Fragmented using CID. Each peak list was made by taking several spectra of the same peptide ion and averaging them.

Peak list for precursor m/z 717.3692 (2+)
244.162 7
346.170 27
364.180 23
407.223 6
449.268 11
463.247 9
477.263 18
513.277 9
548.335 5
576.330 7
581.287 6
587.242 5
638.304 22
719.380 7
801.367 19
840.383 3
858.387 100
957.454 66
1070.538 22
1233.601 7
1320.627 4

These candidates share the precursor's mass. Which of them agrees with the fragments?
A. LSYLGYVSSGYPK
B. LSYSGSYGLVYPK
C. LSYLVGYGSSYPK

C, that is, LSYLVGYGSSYPK. b and y ions matched to peaks: 9 for A, 6 for B and 13 for C.

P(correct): 99%
What each peak is: 244.162 y2, 346.170 b3-H2O, 364.180 b3, 407.223 y3, 449.268 a4, 463.247 int SYLV, 477.263 b4, 548.335 a5, 576.330 b5, 581.287 y5, 638.304 y6, 801.367 y7, 840.383 y8-H2O, 858.387 y8, 957.454 y9, 1070.538 y10, 1233.601 y11, 1320.627 y12